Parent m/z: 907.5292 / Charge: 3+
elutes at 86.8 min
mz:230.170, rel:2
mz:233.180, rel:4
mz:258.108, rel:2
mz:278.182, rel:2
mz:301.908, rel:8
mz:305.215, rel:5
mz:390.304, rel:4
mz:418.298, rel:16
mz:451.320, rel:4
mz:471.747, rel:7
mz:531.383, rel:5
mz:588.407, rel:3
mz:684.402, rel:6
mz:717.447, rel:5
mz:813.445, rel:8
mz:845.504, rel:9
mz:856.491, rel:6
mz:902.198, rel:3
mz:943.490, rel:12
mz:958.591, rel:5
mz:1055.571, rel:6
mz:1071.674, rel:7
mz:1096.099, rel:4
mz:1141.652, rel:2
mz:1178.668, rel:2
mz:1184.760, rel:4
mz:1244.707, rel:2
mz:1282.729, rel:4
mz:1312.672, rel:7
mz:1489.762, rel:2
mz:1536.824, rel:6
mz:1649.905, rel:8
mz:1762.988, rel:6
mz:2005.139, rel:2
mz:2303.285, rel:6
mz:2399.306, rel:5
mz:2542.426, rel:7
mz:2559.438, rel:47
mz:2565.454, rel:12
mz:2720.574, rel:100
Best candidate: [TMTpro]-LLGEQIILTEQLEAEREK[TMTpro]
Confidence: 99%
Lower-ranked matches: none close
Molecular formula: C108[13C]14H208N26[15N]4O38; Monoisotopic mass: 2719.5617 Da; Precursor error: +1.5 ppm; Matched intensity: 55%; Bond coverage: 10 of 17; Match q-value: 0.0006
Peak annotations: 305.215 tag ion, 390.304 a1, 418.298 b1, 451.320 y1, 531.383 b2, 588.407 b3, 717.447 b4, 845.504 b5, 958.591 b6, 1071.674 b7, 1178.668 y7, 1184.760 b8, 1536.824 y10, 1649.905 y11, 1762.988 y12, 2303.285 y17, 2720.574 precursor

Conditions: The digestion used trypsin. Mass spectrometer used: Q Exactive HF-X.